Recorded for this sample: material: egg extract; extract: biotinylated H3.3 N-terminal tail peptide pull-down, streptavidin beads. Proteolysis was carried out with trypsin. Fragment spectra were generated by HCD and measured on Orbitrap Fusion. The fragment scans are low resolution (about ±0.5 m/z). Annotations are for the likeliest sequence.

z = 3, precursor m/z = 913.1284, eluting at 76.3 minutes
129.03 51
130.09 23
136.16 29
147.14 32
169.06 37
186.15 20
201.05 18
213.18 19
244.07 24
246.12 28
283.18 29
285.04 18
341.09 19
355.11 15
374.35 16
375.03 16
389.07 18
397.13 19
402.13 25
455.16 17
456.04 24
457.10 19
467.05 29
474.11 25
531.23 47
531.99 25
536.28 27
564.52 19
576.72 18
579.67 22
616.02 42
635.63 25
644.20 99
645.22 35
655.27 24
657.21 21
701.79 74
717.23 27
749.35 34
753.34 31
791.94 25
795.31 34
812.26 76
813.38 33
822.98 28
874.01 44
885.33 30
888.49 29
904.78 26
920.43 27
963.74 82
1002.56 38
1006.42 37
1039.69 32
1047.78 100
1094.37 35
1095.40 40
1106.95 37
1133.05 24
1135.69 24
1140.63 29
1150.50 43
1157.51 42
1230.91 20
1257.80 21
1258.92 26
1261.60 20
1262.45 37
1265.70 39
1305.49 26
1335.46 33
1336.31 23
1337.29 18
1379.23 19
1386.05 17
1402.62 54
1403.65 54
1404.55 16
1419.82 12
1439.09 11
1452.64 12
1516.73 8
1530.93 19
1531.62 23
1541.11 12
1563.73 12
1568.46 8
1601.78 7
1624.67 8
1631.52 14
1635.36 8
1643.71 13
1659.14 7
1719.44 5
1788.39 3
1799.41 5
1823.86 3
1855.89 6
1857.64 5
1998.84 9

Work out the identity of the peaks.
y_1-H2O at 129.03 | y_1 at 147.14 | y_2 at 246.12 | y_3 at 375.03 | b_8^2 or y_7^2 at 455.16 | b_3-H2O at 456.04 | b_3 at 474.11 | b_4 at 531.23 | b_5 at 644.20 | b_5 isotope at 645.22 | y_12^2 at 701.79 | b_14^2 at 717.23 | b_7 at 812.26 | b_7 isotope at 813.38 | y_18^2 at 963.74 | y_8 at 1006.42 | y_20^2 at 1047.78 | b_10 at 1094.37 | y_22^2 at 1133.05 | y_11 at 1305.49 | b_13 at 1335.46 | b_13 isotope at 1336.31 | y_12 at 1402.62 | y_12 isotope at 1403.65 | y_15 at 1643.71

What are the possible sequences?
[+42.0106]-M[+15.9949]FHGIPAPANIGAPGNKPELYEEVK
Estimated probability: 98%